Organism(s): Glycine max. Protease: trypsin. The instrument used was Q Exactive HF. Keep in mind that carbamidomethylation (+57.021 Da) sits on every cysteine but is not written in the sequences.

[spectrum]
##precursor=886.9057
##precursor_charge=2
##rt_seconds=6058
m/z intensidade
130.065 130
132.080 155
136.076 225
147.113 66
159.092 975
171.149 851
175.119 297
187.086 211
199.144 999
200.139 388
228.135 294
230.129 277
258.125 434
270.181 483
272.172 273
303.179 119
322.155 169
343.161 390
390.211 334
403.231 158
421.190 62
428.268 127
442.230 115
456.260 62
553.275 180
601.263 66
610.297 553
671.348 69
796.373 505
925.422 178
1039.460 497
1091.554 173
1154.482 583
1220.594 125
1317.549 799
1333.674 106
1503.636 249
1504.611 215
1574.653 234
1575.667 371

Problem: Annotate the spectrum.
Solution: [(175.119, "y1"), (303.179, "y2"), (390.211, "y3"), (553.275, "y4"), (610.297, "y5"), (796.373, "y6"), (925.422, "y7"), (1039.460, "y8"), (1154.482, "y9"), (1317.549, "y10"), (1503.636, "y11"), (1574.653, "y12"), (199.144, "b2"), (270.181, "b3"), (456.260, "b4"), (171.149, "a2"), (428.268, "a4"), (230.129, "internal AW-CO"), (258.125, "internal AW"), (421.190, "internal AWY"), (136.076, "Y immonium"), (159.092, "W immonium"), (1575.667, "y12 isotope")]

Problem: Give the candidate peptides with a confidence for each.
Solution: VVAWYDNEWGYSQR [99%]

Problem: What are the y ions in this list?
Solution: y1, y2, y3, y4, y5, y6, y7, y8, y9, y10, y11 and y12.

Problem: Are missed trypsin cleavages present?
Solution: None.

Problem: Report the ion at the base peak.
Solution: m/z 199.144 is b2: the first 2 residues (VV), charge 1+.

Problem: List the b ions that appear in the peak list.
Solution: b2, b3 and b4.